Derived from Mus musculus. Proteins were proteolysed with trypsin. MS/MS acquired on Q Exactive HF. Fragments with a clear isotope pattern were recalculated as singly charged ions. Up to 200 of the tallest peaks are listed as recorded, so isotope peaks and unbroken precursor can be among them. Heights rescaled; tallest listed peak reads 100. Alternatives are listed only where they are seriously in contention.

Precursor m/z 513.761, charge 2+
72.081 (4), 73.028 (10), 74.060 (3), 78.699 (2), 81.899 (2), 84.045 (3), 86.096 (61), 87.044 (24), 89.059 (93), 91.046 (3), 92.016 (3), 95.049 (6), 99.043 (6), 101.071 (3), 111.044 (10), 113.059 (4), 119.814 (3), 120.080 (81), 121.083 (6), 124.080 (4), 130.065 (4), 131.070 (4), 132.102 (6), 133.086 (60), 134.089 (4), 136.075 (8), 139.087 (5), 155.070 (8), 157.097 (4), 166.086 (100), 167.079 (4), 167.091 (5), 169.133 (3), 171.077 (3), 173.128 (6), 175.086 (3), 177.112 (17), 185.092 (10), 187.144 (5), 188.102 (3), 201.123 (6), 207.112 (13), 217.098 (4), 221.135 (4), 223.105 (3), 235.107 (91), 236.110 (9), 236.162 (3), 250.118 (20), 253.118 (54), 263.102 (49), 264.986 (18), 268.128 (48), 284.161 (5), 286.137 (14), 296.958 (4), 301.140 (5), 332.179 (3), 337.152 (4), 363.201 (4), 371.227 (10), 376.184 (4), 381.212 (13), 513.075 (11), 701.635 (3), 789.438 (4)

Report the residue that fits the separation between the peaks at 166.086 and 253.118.
The distance between the peaks is 87.032, which fits the residue mass of serine (S), 87.032.

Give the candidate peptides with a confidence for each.
DFLPSTISF
Assignment confidence: high, 85%

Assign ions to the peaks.
166.086 y1, 253.118 y2, 263.102 b2, 376.184 b3, 235.107 a2, 157.097 internal PS-28, 173.128 internal IS-28, 185.092 internal PS, 201.123 internal IS, 268.128 internal PST-18, 286.137 internal PST, 74.060 imm(T), 86.096 imm(L/I), 120.080 imm(F), 121.083 imm(F) isotope, 167.091 y1 isotope, 236.110 a2 isotope

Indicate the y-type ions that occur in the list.
y1 and y2.